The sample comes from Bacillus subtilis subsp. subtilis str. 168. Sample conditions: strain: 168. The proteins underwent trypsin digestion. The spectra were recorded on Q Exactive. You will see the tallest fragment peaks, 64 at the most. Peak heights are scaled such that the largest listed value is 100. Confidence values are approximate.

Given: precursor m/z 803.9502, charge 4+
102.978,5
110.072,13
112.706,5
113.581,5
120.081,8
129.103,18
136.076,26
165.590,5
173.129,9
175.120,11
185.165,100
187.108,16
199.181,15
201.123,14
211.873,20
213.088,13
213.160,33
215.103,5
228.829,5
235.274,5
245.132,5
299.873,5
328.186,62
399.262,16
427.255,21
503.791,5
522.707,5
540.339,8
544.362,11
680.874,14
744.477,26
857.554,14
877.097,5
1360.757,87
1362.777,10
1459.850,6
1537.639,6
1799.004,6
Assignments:
175.12: y1
544.36: y5
744.48: y7
857.55: y8
1360.76: y12
680.87: y12^2
1459.85: y13
213.16: b2
328.19: b3
427.26: b4
540.34: b5
185.17: a2
399.26: a4
173.13: internal TV-28
187.11: internal DV-28
201.12: internal TV
213.09: internal PD
215.10: internal DV
136.08: immonium Y
Candidate sequences:
- VLDVIVNEEEKATTVIVPDYQLSLAIGKR | highly likely
Modifications: none; Formula: C144H242N36O46; Intensity explained: 77%; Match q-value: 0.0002; Protein's organism: Bacillus subtilis; Observed mass: 3211.772 Da; Order not shown by the fragments: V1-L2, V6-I16, P18-Q21, S23-L24, A25-K28